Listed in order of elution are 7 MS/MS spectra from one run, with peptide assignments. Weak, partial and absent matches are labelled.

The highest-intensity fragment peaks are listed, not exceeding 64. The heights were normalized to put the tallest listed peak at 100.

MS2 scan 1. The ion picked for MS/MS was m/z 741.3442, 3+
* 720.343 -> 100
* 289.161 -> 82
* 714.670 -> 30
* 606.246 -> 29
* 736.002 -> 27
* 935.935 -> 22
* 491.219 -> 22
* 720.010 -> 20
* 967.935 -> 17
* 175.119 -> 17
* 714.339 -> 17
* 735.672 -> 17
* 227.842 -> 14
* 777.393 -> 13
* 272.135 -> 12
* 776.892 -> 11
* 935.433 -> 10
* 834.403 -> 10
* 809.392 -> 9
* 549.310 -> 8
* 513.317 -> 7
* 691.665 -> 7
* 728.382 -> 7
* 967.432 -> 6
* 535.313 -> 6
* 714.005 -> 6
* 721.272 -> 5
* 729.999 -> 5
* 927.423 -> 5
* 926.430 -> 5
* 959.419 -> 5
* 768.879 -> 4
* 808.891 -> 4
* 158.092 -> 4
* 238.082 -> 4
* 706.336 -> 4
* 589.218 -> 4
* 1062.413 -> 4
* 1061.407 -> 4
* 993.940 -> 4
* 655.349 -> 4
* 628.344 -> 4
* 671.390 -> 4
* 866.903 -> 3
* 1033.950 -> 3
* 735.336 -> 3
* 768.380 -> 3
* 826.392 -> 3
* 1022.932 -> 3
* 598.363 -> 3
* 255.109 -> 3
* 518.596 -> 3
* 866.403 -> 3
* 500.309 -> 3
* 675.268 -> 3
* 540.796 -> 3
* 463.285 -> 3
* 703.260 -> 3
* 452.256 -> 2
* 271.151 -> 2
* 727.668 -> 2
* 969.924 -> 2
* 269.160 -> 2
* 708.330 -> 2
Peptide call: (+304.21)-GPRPGRGDM(+15.99)EQN(+0.98)DSDNR [0.90]
Share of listed intensity explained: 44%
Protein's organism: Homo sapiens
Marked peaks: y1-NH3 at 158.092; y1 at 175.119; y2-H2O at 271.151; y2-NH3 at 272.135; y2 at 289.161; b6²⁺ at 463.285; y4 at 491.219; b8-NH3²⁺ at 540.796; b8²⁺ at 549.310; y5-NH3 at 589.218; b3-NH3 at 598.363; y5 at 606.246; y6-H2O at 703.260; parent-CH4SO³⁺ at 720.010; y6 at 721.272; parent-H2O³⁺ at 735.336; parent-NH3³⁺ at 735.672; parent-NH3³⁺+i at 736.002; b12²⁺ at 808.891; b13²⁺ at 866.403; b13²⁺+i at 866.903; b15²⁺ at 967.432; y9-CH4SO at 1061.407; y9-CH4SO+i at 1062.413

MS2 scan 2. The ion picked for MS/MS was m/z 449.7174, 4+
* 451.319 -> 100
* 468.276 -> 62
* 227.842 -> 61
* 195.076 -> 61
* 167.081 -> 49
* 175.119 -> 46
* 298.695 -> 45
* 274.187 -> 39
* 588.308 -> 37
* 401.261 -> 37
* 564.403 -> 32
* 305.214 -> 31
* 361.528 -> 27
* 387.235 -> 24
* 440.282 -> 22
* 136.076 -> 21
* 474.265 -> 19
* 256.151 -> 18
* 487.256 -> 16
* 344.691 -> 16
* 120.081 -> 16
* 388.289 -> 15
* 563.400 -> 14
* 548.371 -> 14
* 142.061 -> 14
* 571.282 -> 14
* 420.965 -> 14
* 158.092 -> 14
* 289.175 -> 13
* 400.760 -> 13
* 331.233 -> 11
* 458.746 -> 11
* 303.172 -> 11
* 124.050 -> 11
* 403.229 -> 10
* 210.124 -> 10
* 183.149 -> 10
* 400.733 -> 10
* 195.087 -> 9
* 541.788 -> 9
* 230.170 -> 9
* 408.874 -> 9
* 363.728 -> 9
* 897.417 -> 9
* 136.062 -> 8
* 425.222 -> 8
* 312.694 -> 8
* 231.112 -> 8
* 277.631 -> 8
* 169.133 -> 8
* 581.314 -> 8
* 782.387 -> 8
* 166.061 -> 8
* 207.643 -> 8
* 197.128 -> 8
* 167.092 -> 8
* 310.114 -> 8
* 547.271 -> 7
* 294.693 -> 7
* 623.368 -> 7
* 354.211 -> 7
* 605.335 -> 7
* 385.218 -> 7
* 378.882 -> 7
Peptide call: (+304.21)-YHT(+79.97)IN(+0.98)GHNAEVR [0.90]
Share of listed intensity explained: 35%
Protein's organism: Homo sapiens
Marked peaks: imm. Y at 136.076; y1-NH3 at 158.092; y1 at 175.119; y2 at 274.187; b2²⁺ at 303.172; whole tag at 305.214; internal N(+0.98)GH at 310.114; b3-H3PO4²⁺ at 344.691; y3-H2O at 385.218; y3 at 403.229; parent-H3PO4⁴⁺ at 425.222; a1 at 440.282; b5-H3PO4²⁺ at 458.746; b1 at 468.276; y4 at 474.265; b6-H3PO4²⁺ at 487.256; y10-H3PO4²⁺ at 547.271; y5-NH3 at 571.282; y5 at 588.308; b2 at 605.335; y7 at 782.387; y8 at 897.417

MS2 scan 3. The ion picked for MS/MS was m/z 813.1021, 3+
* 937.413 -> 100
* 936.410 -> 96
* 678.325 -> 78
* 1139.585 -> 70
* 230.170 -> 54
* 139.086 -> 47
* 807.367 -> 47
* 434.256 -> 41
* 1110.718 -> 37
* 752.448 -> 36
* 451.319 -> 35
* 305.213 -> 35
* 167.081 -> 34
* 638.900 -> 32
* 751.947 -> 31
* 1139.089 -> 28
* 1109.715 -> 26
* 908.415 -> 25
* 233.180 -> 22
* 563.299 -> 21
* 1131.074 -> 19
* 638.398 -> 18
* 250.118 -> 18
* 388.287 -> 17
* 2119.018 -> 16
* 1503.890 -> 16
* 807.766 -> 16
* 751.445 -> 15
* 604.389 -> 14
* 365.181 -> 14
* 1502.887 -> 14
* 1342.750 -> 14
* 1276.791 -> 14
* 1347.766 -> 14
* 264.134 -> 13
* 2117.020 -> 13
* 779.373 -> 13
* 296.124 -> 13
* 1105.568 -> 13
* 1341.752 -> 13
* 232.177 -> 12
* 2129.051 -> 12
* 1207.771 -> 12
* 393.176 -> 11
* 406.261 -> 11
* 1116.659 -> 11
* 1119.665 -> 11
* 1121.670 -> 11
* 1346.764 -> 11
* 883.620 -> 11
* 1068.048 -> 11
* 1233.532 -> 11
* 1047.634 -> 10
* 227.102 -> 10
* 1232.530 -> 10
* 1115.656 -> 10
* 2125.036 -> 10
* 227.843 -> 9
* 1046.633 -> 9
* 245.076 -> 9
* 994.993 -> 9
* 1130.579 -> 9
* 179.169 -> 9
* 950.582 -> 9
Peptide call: (+304.21)-EEDEEPES(-18.01)PPEK(+304.21)K(+304.21) [0.85]
Share of listed intensity explained: 42%
Protein's organism: Homo sapiens
Marked peaks: internal S(-18.01)PP at 264.134; internal PES(-18.01) at 296.124; whole tag at 305.213; internal PES(-18.01)P at 393.176; a1 at 406.261; b1 at 434.256; y1 at 451.319; b2 at 563.299; y6²⁺ at 638.398; b3 at 678.325; y8²⁺ at 751.445; a4 at 779.373; b4 at 807.367; y2 at 883.620; a5 at 908.415; b5 at 936.410; b5+i at 937.413; y4 at 1109.715

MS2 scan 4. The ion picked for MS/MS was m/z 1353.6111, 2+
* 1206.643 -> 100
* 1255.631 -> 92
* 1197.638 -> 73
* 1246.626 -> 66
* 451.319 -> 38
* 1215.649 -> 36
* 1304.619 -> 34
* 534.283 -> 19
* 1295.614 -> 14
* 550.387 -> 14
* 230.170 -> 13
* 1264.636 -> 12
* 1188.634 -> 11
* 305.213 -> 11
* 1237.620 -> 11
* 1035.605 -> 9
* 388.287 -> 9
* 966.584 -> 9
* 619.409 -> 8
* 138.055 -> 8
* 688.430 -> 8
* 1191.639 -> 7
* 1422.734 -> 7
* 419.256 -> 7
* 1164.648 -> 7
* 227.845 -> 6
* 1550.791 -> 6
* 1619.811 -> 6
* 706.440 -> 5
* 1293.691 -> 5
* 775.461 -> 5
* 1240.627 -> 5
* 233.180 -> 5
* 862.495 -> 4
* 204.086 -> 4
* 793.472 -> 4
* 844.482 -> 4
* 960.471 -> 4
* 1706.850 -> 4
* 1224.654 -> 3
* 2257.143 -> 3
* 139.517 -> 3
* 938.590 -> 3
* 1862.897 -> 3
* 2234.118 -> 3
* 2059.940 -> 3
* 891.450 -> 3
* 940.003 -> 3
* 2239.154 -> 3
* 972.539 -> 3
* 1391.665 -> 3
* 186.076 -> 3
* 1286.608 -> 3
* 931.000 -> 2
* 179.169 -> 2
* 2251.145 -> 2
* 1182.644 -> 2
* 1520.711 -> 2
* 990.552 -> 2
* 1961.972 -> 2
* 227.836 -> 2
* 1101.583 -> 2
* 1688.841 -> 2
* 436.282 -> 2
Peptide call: none found

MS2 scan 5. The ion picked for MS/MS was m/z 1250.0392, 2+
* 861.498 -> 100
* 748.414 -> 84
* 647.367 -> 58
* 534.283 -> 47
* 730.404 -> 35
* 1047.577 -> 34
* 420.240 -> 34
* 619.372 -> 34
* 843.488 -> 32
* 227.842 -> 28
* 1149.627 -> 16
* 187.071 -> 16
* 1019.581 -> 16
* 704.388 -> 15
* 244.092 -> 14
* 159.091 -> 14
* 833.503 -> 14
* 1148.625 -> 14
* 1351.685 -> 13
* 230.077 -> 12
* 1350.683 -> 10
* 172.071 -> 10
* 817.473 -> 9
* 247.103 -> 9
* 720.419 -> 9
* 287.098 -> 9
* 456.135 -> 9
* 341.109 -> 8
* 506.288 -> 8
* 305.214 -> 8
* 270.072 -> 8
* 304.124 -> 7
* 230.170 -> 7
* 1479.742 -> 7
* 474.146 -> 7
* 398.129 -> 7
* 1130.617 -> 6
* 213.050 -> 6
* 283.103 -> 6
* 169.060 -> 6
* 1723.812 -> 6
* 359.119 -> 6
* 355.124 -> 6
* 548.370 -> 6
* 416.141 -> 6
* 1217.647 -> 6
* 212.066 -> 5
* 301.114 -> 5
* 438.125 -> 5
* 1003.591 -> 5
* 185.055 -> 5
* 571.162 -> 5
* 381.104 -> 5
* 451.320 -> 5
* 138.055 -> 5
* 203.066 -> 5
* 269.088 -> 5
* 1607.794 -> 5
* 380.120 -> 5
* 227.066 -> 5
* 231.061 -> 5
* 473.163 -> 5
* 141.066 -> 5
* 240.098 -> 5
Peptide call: (+304.21)-DNLTLWTSDQ(+0.98)QDDDGGEGNN [0.80]; or (+304.21)-DNLTLWTSDQQ(+0.98)DDDGGEGNN [0.15]
Too few site-determining ions to place the modification firmly.
Protein's organism: Homo sapiens
Marked peaks (first sequence): imm. W at 159.091; internal GE-H2O at 169.060; internal GN at 172.071; internal SD-H2O at 185.055; internal GE at 187.071; internal SD at 203.066; y2-NH3 at 230.077; internal DD at 231.061; internal QD at 244.092; y2 at 247.103; internal EGN-H2O at 283.103; y3-NH3 at 287.098; internal EGN at 301.114; y3 at 304.124; whole tag at 305.214; internal QDD at 359.119; y4-NH3 at 416.141; b1 at 420.240; y5-NH3 at 473.163; internal QDDD at 474.146; a2 at 506.288; b2 at 534.283; a3 at 619.372; b3 at 647.367; a4 at 720.419; b4-H2O at 730.404; b4 at 748.414; a5 at 833.503; b5-H2O at 843.488; b5 at 861.498; a6 at 1019.581; b6 at 1047.577; b7-H2O at 1130.617; b7 at 1148.625; b7+i at 1149.627; b8-H2O at 1217.647; b9 at 1350.683; b9+i at 1351.685; b11 at 1607.794

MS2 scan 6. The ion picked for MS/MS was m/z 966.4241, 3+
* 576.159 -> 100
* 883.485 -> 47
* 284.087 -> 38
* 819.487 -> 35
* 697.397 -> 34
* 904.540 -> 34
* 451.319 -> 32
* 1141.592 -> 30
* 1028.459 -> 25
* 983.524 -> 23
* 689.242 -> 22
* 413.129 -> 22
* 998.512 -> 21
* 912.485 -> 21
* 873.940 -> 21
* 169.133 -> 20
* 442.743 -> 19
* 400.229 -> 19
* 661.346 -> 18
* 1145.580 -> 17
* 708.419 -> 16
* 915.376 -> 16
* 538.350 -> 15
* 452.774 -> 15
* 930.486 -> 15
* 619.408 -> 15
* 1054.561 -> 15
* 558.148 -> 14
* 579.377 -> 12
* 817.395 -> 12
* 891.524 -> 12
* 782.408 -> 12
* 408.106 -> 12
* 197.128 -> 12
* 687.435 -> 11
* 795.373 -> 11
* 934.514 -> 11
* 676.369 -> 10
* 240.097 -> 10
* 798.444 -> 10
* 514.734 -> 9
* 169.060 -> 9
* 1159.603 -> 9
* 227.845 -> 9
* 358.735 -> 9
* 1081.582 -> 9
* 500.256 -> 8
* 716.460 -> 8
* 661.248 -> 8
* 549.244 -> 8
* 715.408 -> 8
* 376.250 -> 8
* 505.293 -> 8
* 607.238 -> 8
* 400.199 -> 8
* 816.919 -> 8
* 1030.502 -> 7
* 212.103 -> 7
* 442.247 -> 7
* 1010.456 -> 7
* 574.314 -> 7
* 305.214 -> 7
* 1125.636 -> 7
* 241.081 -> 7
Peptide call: (+304.21)-AES(+79.97)S(+79.97)SSISSSASLSAANTPTVGVS(+79.97)R [0.85]
Share of listed intensity explained: 23%
Protein's organism: Homo sapiens
Marked peaks: whole tag at 305.214; b1 at 376.250; y4-H3PO4 at 400.229; b2 at 505.293; b3-H3PO4 at 574.314; y7-H3PO4 at 697.397; y7 at 795.373; y8-H3PO4 at 798.444; y9-H3PO4 at 912.485; b6-H3PO4 at 915.376; y10-H3PO4 at 983.524; y9 at 1010.456; b7-H3PO4 at 1028.459; y11-H3PO4 at 1054.561; y12-H3PO4 at 1141.592

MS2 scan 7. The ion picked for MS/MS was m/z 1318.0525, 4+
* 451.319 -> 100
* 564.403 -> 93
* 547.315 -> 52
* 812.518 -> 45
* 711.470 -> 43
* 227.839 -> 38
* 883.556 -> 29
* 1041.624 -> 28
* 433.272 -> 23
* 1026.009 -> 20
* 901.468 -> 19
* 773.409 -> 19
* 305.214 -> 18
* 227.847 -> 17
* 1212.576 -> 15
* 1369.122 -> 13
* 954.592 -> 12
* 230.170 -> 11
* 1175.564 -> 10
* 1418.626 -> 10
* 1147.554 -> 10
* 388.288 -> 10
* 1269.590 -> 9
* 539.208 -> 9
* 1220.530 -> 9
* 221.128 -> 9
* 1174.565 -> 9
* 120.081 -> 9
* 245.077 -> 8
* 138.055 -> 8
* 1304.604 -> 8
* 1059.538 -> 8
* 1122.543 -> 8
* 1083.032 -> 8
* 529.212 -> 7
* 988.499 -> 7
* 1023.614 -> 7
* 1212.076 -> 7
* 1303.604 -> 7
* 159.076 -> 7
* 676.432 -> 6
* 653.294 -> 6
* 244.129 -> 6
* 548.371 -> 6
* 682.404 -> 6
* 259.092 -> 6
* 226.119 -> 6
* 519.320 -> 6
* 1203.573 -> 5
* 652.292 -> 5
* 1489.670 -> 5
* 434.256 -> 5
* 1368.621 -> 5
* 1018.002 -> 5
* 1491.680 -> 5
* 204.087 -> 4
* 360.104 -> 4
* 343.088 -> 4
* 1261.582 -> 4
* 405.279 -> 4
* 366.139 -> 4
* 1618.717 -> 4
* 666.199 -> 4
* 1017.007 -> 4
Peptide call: (+304.21)-QNPEQSADEDAEK(+304.21)NEEDS(+79.97)EGS(+79.97)S(+79.97)DEDEDEDGVSAATFLK(+304.21) [0.80]
Marked peaks: imm. F at 120.081; internal SA at 159.076; internal GVS-H2O at 226.119; internal GVS at 244.129; internal DE at 245.077; internal EE at 259.092; whole tag at 305.214; internal DED at 360.104; a1 at 405.279; b1 at 433.272; y1 at 451.319; a2 at 519.320; b2 at 547.315; y2 at 564.403; y3 at 711.470; b4 at 773.409; y4 at 812.518; y5 at 883.556; b5 at 901.468; y6 at 954.592; b6 at 988.499; b13-H2O²⁺ at 1017.007; y7-H2O at 1023.614; b13²⁺ at 1026.009; y7 at 1041.624; b7 at 1059.538; b14²⁺ at 1083.032; b15²⁺ at 1147.554; b8 at 1174.565; b8+i at 1175.564; b16²⁺ at 1212.076; b16²⁺+i at 1212.576; b17²⁺ at 1269.590; b9 at 1303.604; b9+i at 1304.604; b19-H3PO4²⁺ at 1368.621; b19-H3PO4²⁺+i at 1369.122; b10 at 1418.626; b11 at 1489.670; b12 at 1618.717

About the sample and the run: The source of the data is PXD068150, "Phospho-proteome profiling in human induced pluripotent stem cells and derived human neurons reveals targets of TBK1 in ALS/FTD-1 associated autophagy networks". This sample is of Homo sapiens origin. Recorded for this sample: method: TMTpro 18-plex, Orbitrap HCD MS2. Proteins were cut into peptides with trypsin. Acquired with HCD fragmentation.